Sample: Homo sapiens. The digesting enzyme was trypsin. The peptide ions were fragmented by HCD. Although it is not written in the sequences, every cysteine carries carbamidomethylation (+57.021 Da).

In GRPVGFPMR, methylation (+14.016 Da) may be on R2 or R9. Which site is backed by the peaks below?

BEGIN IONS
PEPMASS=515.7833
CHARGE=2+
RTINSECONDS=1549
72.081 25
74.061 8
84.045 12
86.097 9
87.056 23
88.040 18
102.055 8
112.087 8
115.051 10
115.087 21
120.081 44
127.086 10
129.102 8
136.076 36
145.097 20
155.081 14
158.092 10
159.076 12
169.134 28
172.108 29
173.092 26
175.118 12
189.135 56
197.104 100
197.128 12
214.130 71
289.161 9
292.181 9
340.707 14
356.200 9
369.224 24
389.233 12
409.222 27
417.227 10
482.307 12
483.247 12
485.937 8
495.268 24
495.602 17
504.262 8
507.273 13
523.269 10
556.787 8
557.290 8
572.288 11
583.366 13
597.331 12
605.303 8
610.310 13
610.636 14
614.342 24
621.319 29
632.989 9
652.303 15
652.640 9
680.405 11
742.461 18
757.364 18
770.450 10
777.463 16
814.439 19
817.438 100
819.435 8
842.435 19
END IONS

When tested against y1 at 189.135, b2 at 214.130 and y7 at 817.438, the placement at R9 holds and the placement at R2 does not. The modification is assigned to R9: GRPVGFPMR(me).

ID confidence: 0.95
Matched peaks:
m/z 72.081: Imm-V
m/z 112.087: Imm-R-NH3
m/z 120.081: Imm-F
m/z 169.134: int. PV-CO
m/z 172.108: y1-NH3
m/z 189.135: y1
m/z 197.104: b2-NH3
m/z 197.128: int. PV
m/z 214.130: b2
m/z 356.200: b7++
m/z 409.222: y7++
m/z 417.227: y3
m/z 507.273: p-NH3++
m/z 614.342: b6
m/z 621.319: y5
m/z 814.439: a8
m/z 817.438: y7
m/z 842.435: b8